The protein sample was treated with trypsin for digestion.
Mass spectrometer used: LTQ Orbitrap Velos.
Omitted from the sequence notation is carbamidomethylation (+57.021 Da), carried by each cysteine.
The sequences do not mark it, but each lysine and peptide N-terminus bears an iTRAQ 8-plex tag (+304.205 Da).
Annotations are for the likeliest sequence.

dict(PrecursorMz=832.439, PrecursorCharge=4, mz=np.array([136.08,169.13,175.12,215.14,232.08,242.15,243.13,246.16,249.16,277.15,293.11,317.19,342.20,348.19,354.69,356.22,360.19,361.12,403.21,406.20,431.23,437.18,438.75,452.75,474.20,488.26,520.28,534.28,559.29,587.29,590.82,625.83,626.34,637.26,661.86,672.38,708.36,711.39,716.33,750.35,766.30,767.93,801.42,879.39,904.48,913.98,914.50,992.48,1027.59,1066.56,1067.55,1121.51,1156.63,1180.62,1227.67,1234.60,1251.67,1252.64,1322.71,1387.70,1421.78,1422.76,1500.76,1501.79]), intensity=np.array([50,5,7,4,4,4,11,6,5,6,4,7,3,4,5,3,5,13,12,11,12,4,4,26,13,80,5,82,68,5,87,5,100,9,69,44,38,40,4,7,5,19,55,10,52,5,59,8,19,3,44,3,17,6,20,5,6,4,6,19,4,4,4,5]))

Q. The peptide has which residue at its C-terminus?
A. The residue is arginine (R).

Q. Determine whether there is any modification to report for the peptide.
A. Yes, specifically oxidation on M1.

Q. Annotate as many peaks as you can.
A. 136.08 -> immonium Y, 175.12 -> y1, 215.14 -> internal LE-CO, 232.08 -> internal CA, 242.15 -> internal AAV, 243.13 -> internal LE, 246.16 -> y2, 249.16 -> internal YL-CO, 277.15 -> internal YL, 293.11 -> internal EY, 317.19 -> y3, 342.20 -> internal VLE, 348.19 -> internal YLA, 356.22 -> internal EIL, 360.19 -> internal PVY, 361.12 -> internal CAE, 406.20 -> internal LEY, 431.23 -> y4, 437.18 -> internal YLC, 474.20 -> internal LCAE, 488.26 -> y5, 559.29 -> y6, 672.38 -> y7, 708.36 -> b5, 801.42 -> y8, 904.48 -> b7, 914.50 -> y9, 1027.59 -> y10, 1067.55 -> b8, 1156.63 -> y11, 1227.67 -> y12, 1251.67 -> b10, 1322.71 -> b11, 1387.70 -> y13, 1421.78 -> b12

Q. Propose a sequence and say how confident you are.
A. M[+15.9949]GAGAPVYLAAVLEYLCAEILELAGNAAR
Posterior probability: 99%

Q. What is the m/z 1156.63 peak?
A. That's y11 at m/z 1156.63, in other words the last 11 residues (EILELAGNAAR), charge 1+.